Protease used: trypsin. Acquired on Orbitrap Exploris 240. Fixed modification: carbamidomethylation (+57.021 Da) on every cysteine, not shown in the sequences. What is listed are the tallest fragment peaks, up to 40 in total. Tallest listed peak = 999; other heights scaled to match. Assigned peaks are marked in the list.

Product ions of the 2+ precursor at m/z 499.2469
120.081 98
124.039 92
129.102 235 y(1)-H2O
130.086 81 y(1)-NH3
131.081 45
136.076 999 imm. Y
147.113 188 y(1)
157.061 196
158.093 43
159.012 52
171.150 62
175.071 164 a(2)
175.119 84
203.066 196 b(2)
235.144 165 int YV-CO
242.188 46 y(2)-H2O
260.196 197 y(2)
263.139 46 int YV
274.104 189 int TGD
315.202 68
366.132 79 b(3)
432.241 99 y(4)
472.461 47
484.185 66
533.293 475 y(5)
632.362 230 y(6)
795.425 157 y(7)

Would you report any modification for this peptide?
No, none to report.

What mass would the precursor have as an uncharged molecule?
Using (m/z − 1.00728) × 2, the mass is 996.479 Da.

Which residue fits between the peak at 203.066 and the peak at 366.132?
Observed 163.066, residue mass 163.063, matched to tyrosine (Y).

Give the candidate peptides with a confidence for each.
SDYVTGDLK (99%)

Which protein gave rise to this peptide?
Carboxypeptidase (OLEA9_A044900, A0A8S0PQB7), residues 144 to 152.

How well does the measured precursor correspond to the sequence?
Theoretical m/z 499.2455; mass error +2.9 ppm.